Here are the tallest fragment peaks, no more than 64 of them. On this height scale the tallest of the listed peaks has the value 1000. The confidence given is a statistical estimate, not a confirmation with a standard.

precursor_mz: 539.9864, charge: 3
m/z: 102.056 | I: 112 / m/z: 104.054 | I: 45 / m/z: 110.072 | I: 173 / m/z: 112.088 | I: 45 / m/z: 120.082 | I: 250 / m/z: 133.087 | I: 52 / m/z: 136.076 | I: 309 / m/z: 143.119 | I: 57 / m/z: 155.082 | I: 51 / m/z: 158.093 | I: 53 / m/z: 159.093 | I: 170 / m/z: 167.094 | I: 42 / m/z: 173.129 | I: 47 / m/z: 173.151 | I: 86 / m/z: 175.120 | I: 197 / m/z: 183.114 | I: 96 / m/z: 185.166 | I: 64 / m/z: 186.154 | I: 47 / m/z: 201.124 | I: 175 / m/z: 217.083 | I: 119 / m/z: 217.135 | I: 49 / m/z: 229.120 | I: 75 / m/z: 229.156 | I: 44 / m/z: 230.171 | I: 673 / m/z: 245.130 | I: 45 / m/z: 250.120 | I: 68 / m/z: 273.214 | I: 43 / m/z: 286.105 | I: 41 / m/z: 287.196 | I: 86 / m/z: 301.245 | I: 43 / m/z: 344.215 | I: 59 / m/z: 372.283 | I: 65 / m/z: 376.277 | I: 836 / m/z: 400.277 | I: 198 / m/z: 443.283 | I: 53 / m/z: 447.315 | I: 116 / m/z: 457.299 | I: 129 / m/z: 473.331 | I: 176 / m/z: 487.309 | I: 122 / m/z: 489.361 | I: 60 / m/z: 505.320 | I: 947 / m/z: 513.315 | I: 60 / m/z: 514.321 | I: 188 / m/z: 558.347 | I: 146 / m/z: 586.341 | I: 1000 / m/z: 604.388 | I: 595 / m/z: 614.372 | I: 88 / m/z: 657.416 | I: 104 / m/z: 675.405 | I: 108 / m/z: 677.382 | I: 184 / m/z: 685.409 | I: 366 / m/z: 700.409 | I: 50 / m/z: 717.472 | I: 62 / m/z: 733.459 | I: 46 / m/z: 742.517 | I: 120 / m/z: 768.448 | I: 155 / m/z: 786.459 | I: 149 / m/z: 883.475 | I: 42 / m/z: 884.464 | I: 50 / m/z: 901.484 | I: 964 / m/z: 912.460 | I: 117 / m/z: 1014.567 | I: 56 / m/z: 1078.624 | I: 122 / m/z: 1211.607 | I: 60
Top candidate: (+229.16)-GIGEVTDIVEK(+229.16)
Match confidence: almost certain
Modified residues: a TMT 6/10/11-plex tag on the N-terminus and a TMT 6/10/11-plex tag on K11
Calculated mass: 1616.9391 Da
Precursor error: -1.1 ppm
Share of listed intensity explained: 67%
Order not fixed by the main ion series: none
Peak labels:
  102.056 E immonium
  173.129 internal VT-CO
  183.114 internal VT-H2O
  201.124 internal VT
  217.083 internal TD
  229.120 internal EV
  230.171 cleaved tag
  287.196 b1
  372.283 a2
  376.277 y1
  400.277 b2
  457.299 b3
  487.309 y2-H2O
  505.320 y2
  558.347 a4
  586.341 b4
  604.388 y3
  657.416 a5
  685.409 b5
  717.472 y4
  768.448 b6-H2O
  786.459 b6
  883.475 b7-H2O
  901.484 b7
  1014.567 b8

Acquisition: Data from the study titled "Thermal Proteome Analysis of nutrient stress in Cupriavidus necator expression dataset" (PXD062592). The sample comes from Cupriavidus necator H16. The sample: strain: H16; material: cells. Proteolysis: trypsin. Instrument used: Q Exactive. Peaks come from MaxQuant's processed lists, in which most multiply charged fragments are given as 1+.